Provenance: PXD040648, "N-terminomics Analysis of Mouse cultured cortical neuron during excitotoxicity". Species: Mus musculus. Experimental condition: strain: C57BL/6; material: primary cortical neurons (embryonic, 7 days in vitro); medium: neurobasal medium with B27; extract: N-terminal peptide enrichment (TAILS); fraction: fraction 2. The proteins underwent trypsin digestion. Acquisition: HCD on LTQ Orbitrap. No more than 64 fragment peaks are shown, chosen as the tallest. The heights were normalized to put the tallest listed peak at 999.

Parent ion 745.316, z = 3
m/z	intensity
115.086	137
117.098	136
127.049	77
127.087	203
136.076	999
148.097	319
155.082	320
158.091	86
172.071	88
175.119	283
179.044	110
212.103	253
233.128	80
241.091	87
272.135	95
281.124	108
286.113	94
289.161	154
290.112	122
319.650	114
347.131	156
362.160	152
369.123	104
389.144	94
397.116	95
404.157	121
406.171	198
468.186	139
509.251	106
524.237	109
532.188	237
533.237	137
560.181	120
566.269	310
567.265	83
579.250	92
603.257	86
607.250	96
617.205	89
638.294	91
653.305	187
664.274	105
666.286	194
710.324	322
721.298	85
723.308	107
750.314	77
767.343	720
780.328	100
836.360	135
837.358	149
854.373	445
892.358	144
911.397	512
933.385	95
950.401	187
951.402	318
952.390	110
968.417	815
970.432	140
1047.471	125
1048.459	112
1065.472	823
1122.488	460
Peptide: [Dimethyl]-NM[Oxidation]GGPYGGGNYGPGGSGGSGGYGGR
Confidence in the match: 0.90
Intensity explained: 69%; Bond coverage: 15 of 24; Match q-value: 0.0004; From protein: Heterogeneous nuclear ribonucleoproteins A2/B1 (Hnrnpa2b1, O88569); Protein positions: 326-350; Species: Mus musculus; Order taken from the database: N1-G4, P5-Y6, G8-Y11, G21-Y22
Assignments: y1 at 175.119; y3 at 289.161; y5 at 509.251; y6 at 566.269; y7 at 653.305; y8 at 710.324; y9 at 767.343; y10 at 854.373; y11 at 911.397; y12 at 968.417; y13 at 1065.472; y13^2 at 533.237; y14 at 1122.488; b4 at 404.157; b6 at 664.274; b7 at 721.298; y1-NH3 at 158.091; y3-NH3 at 272.135; y9-NH3 at 750.314; y10-H2O at 836.360; y10-NH3 at 837.358; y12-H2O at 950.401; y12-NH3 at 951.402; y13-H2O at 1047.471; y13-H2O^2 at 524.237; a1 at 115.086; int(GP-CO) at 127.087; int(GP) at 155.082; int(GN) at 172.071; int(GGP) at 212.103; int(GGGN) at 286.113; imm Y at 136.076